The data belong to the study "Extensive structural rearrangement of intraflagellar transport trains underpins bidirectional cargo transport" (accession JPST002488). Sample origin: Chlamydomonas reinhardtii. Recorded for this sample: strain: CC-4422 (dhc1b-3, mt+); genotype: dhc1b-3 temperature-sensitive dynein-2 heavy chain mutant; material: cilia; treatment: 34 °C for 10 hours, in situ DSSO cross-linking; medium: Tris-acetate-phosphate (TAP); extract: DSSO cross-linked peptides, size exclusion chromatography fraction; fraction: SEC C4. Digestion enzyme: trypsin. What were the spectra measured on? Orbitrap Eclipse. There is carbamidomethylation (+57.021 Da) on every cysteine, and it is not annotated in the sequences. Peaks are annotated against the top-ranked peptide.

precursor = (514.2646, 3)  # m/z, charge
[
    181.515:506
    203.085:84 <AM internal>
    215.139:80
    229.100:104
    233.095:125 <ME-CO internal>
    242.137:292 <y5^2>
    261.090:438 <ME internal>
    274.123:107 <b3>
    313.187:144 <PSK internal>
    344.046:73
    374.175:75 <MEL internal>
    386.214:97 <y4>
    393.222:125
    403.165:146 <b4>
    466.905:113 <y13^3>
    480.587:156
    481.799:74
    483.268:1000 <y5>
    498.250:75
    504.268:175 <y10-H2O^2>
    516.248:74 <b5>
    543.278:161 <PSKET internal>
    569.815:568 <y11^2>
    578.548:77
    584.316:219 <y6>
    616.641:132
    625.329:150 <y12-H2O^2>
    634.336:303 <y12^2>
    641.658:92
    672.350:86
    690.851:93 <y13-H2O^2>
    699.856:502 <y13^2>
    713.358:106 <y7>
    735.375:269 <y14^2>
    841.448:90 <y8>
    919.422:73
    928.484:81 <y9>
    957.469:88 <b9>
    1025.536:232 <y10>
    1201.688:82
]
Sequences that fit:
1. AAMELPSKETPGPGR (almost certain, 99%)
Mods: none
Error: +0.3 ppm
Explained intensity: 77%
Cleavages seen: 11 of 14
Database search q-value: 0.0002
Species: Chlamydomonas reinhardtii
Residues the ladder does not order: G12-R15